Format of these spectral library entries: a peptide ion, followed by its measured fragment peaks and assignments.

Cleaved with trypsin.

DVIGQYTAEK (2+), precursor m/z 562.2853
mz[101.071] = 3 <imm Q>
mz[110.071] = 3
mz[120.081] = 2
mz[127.086] = 5
mz[129.102] = 10 <y1-H2O>
mz[130.086] = 5 <y1-NH3>
mz[136.075] = 7 <imm Y>
mz[142.086] = 6
mz[143.117] = 1 <internal-IG-CO>
mz[147.112] = 12 <y1>
mz[169.097] = 6
mz[170.081] = 2
mz[171.112] = 4 <internal-IG>
mz[173.092] = 1 <internal-TA>
mz[173.128] = 3
mz[175.119] = 3
mz[183.112] = 1
mz[185.164] = 2
mz[186.087] = 6 <internal-GQ>
mz[187.107] = 100 <a2>
mz[188.139] = 2
mz[214.318] = 3
mz[214.331] = 5
mz[215.102] = 40 <b2>
mz[240.133] = 3
mz[247.107] = 3 <internal-YT-H2O>
mz[258.144] = 5 <y2-H2O>
mz[264.134] = 2
mz[265.117] = 3 <internal-YT>
mz[276.155] = 5 <y2>
mz[299.170] = 5 <internal-IGQ>
mz[304.128] = 1
mz[318.144] = 3
mz[328.186] = 3 <b3>
mz[347.192] = 12 <y3>
mz[349.150] = 3 <internal-GQY>
mz[361.179] = 2 <y6-H2O^2+>
mz[375.166] = 2
mz[432.186] = 3
mz[448.239] = 16 <y4>
mz[450.198] = 3 <internal-GQYT>
mz[465.196] = 1 <internal-YTAE>
mz[503.223] = 5
mz[521.235] = 2
mz[593.292] = 3 <y5-H2O>
mz[611.302] = 19 <y5>
mz[632.267] = 2
mz[634.318] = 2
mz[650.275] = 4
mz[680.368] = 3
mz[707.331] = 2
mz[721.348] = 2 <y6-H2O>
mz[722.333] = 5 <y6-NH3>
mz[739.359] = 10 <y6>
mz[778.369] = 4 <y7-H2O>
mz[779.355] = 5 <y7-NH3>
mz[796.381] = 73 <y7>
mz[892.449] = 1
mz[909.465] = 32 <y8>
Certainty: 0.99

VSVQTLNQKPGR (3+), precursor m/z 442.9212
mz[101.071] = 16 <imm Q>
mz[117.102] = 9
mz[129.102] = 19
mz[136.076] = 7
mz[141.102] = 6
mz[147.113] = 8
mz[159.113] = 96 <a2>
mz[169.097] = 9 <b2-H2O>
mz[175.119] = 17 <y1>
mz[185.092] = 6
mz[187.108] = 48 <b2>
mz[187.144] = 16 <internal-TL-CO>
mz[211.108] = 11
mz[212.102] = 11 <internal-QT-H2O>
mz[215.139] = 8 <internal-TL>
mz[215.181] = 5
mz[215.193] = 15
mz[228.134] = 26 <internal-VQ>
mz[230.113] = 11 <internal-QT>
mz[232.140] = 8 <y2>
mz[243.108] = 9 <internal-NQ>
mz[268.165] = 8 <b3-H2O>
mz[311.171] = 6
mz[312.166] = 6 <y3-NH3>
mz[315.166] = 9 <internal-SVQ>
mz[329.193] = 100 <y3>
mz[337.149] = 5
mz[341.684] = 6 <y6-NH3^2+>
mz[350.198] = 18 <y6^2+>
mz[354.176] = 6
mz[398.202] = 7
mz[406.739] = 13 <y7^2+>
mz[416.213] = 6 <internal-SVQT>
mz[448.258] = 7 <y8-H2O^2+>
mz[457.259] = 28 <y8^2+>
mz[457.289] = 16 <y4>
mz[477.241] = 17
mz[484.261] = 6
mz[487.298] = 7
mz[503.283] = 7
mz[503.776] = 22
mz[504.272] = 12
mz[511.285] = 5
mz[512.288] = 52 <y9-H2O^2+>
mz[512.782] = 79 <y9-NH3^2+>
mz[521.294] = 24 <y9^2+>
mz[541.308] = 6
mz[553.309] = 5
mz[561.819] = 5 <y10-H2O^2+>
mz[568.320] = 7 <y5-NH3>
mz[570.827] = 21 <y10^2+>
mz[585.348] = 20 <y5>
mz[600.382] = 8
mz[605.336] = 6 <y11-H2O^2+>
mz[605.832] = 9 <y11-NH3^2+>
mz[614.343] = 34 <y11^2+>
mz[682.363] = 16 <y6-NH3>
mz[699.389] = 73 <y6>
mz[795.446] = 5 <y7-NH3>
mz[812.473] = 39 <y7>
mz[896.493] = 5 <y8-NH3>
mz[913.520] = 65 <y8>
mz[1024.556] = 11 <y9-NH3>
mz[1041.581] = 19 <y9>
Certainty: 0.99

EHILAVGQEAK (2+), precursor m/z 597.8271
mz[102.055] = 4 <a1>
mz[110.071] = 40 <imm H>
mz[120.081] = 8
mz[129.102] = 38 <y1-H2O>
mz[130.086] = 21 <y1-NH3>
mz[136.075] = 22
mz[143.118] = 5 <internal-AV-CO>
mz[147.113] = 28 <y1>
mz[157.097] = 3 <internal-VG>
mz[158.093] = 3 <internal-GQ-CO>
mz[166.061] = 8
mz[171.112] = 9 <internal-AV>
mz[175.119] = 12
mz[176.082] = 3
mz[183.112] = 4
mz[186.086] = 4 <internal-GQ>
mz[187.144] = 11
mz[201.123] = 7 <y2-NH3>
mz[209.103] = 9
mz[215.326] = 23
mz[218.149] = 12 <y2>
mz[221.103] = 30
mz[228.134] = 8 <internal-AVG>
mz[239.113] = 8 <a2>
mz[244.165] = 4
mz[246.180] = 4
mz[249.098] = 90 <b2-H2O>
mz[250.082] = 10
mz[251.150] = 4 <internal-HI>
mz[267.108] = 100 <b2>
mz[285.155] = 4 <internal-VGQ>
mz[315.129] = 4 <internal-GQE>
mz[329.181] = 10 <y3-H2O>
mz[334.187] = 5
mz[347.191] = 10 <y3>
mz[362.181] = 30 <b3-H2O>
mz[380.192] = 56 <b3>
mz[475.261] = 9 <b4-H2O>
mz[485.234] = 4
mz[493.274] = 4 <b4>
mz[505.228] = 5
mz[532.272] = 34 <y5>
mz[533.225] = 4
mz[533.306] = 11 <y10^2+>
mz[546.303] = 7 <b5-H2O>
mz[564.313] = 10 <b5>
mz[579.251] = 11
mz[585.748] = 4
mz[604.362] = 3
mz[620.263] = 16
mz[631.340] = 25 <y6>
mz[663.379] = 4 <b6>
mz[692.774] = 4
mz[702.376] = 47 <y7>
mz[733.345] = 10
mz[744.365] = 3
mz[747.320] = 4
mz[815.460] = 55 <y8>
mz[860.485] = 3
mz[873.407] = 4
mz[896.408] = 4
mz[928.543] = 46 <y9>
mz[991.442] = 7
mz[1024.472] = 4
Certainty: 0.99

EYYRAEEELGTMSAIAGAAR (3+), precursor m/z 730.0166
mz[102.055] = 9 <a1>
mz[104.053] = 10 <imm M>
mz[136.076] = 13 <imm Y>
mz[159.076] = 4 <internal-GT>
mz[175.119] = 14 <y1>
mz[185.129] = 4 <internal-AI>
mz[199.180] = 26
mz[214.227] = 9
mz[214.240] = 5
mz[215.139] = 4
mz[227.175] = 8
mz[246.156] = 4 <y2>
mz[254.150] = 5
mz[259.092] = 6 <internal-EE>
mz[265.118] = 8 <a2>
mz[272.106] = 6
mz[302.117] = 4
mz[317.193] = 4 <y3>
mz[357.188] = 5 <y4-NH3>
mz[359.138] = 4
mz[363.198] = 17
mz[374.214] = 51 <y4>
mz[445.251] = 71 <y5>
mz[535.725] = 5 <b8^2+>
mz[558.335] = 61 <y6>
mz[565.257] = 8
mz[620.776] = 7 <b10^2+>
mz[629.372] = 41 <y7>
mz[662.296] = 8 <b11-H2O^2+>
mz[671.300] = 4 <b11^2+>
mz[671.801] = 5 <b11^2+ isotope>
mz[680.808] = 5
mz[689.817] = 15
mz[694.299] = 5
mz[716.404] = 100 <y8>
mz[762.325] = 8
mz[771.335] = 6 <b13-H2O^2+>
mz[794.345] = 7 <b6-H2O>
mz[797.843] = 4
mz[812.355] = 10 <b6>
mz[847.444] = 28 <y9>
mz[865.919] = 8
mz[880.937] = 7
mz[923.389] = 8 <b7-H2O>
mz[923.932] = 5
mz[941.400] = 14 <b7>
mz[948.495] = 9 <y10>
mz[972.448] = 4
mz[980.957] = 29
mz[987.500] = 10 <y11-H2O>
mz[1005.513] = 22 <y11>
mz[1037.499] = 9
mz[1042.449] = 6 <a8>
mz[1052.432] = 12 <b8-H2O>
mz[1070.441] = 53 <b8>
mz[1127.475] = 4
mz[1155.534] = 4 <a9>
mz[1165.513] = 5 <b9-H2O>
mz[1183.524] = 23 <b9>
mz[1222.542] = 4 <b10-H2O>
mz[1240.546] = 20 <b10>
mz[1297.571] = 5
mz[1323.587] = 15 <b11-H2O>
mz[1341.598] = 15 <b11>
Certainty: 0.99

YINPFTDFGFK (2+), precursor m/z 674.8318
mz[102.055] = 3
mz[110.071] = 3
mz[120.081] = 21 <imm F>
mz[129.102] = 10 <y1-H2O>
mz[136.076] = 87 <imm Y>
mz[147.113] = 12 <y1>
mz[157.133] = 3
mz[159.091] = 3
mz[175.119] = 3
mz[185.128] = 9
mz[186.087] = 2
mz[197.128] = 3
mz[201.123] = 3
mz[215.139] = 2
mz[217.134] = 10 <internal-PF-CO>
mz[228.134] = 7 <internal-IN>
mz[233.130] = 2
mz[245.129] = 4 <internal-PF>
mz[249.097] = 2
mz[249.159] = 100 <a2>
mz[255.111] = 3
mz[277.154] = 29 <b2>
mz[294.181] = 3 <y2>
mz[303.324] = 7
mz[346.175] = 6 <internal-PFT>
mz[351.202] = 10 <y3>
mz[391.196] = 11 <b3>
mz[461.203] = 9 <internal-PFTD>
mz[479.737] = 16 <y8^2+>
mz[489.720] = 3
mz[498.270] = 28 <y4>
mz[519.731] = 10
mz[575.246] = 2
mz[580.274] = 2
mz[608.273] = 3 <internal-PFTDF>
mz[613.296] = 9 <y5>
mz[687.419] = 2
mz[707.291] = 2
mz[714.344] = 25 <y6>
mz[758.434] = 6
mz[784.370] = 2
mz[788.438] = 2
mz[794.362] = 2
mz[861.412] = 19 <y7>
mz[940.447] = 3 <y8-H2O>
mz[958.465] = 68 <y8>
mz[979.548] = 3
mz[986.579] = 3
mz[1050.586] = 4
mz[1055.482] = 3 <b9>
mz[1072.507] = 34 <y9>
mz[1196.550] = 2
Certainty: 0.99